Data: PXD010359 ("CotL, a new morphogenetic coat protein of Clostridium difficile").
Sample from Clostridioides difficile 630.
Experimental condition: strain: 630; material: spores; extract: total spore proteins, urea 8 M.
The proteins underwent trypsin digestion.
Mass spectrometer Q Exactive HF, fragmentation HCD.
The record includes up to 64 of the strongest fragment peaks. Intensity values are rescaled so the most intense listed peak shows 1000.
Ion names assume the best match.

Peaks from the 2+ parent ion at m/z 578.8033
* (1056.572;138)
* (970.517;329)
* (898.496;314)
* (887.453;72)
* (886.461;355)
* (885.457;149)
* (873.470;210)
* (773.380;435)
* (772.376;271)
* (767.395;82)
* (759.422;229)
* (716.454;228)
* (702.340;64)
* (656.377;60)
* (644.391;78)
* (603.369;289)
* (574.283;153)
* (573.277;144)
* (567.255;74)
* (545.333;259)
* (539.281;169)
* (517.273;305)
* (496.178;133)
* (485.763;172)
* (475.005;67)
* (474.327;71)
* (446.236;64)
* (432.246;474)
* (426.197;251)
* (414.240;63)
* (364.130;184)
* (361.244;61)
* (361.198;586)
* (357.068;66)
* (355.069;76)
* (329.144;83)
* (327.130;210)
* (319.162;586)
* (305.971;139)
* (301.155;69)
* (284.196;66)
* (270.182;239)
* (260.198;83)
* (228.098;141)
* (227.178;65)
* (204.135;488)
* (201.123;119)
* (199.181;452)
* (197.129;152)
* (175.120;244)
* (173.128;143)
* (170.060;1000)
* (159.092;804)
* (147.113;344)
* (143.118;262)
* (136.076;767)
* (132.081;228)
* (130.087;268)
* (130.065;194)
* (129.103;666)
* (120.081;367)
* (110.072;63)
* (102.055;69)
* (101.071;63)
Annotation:
y1: 147.113
y2: 204.135
y3: 319.162
y4: 432.246
y5: 545.333
y6: 644.391
y7: 759.422
y8: 873.470
y9: 970.517
y9++: 485.763
y1-H2O: 129.103
y1-NH3: 130.087
b4-NH3: 496.178
PND internal: 327.130
NDV internal: 329.144
PNDV internal: 426.197
PNDVI internal: 539.281
Imm-W: 159.092
Candidate sequences:
1) WPNDVILN[Deamidated]GK	99%
PTMs: deamidation on N8
Elemental formula: C53H81N13O16
Theoretical neutral mass: 1155.5924 Da
Matched intensity: 38%
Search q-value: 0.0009
Source protein: Bifunctional ligase/repressor BirA (birA, Q181F8)
Residues: 174-183
Measured neutral mass: 1155.592 Da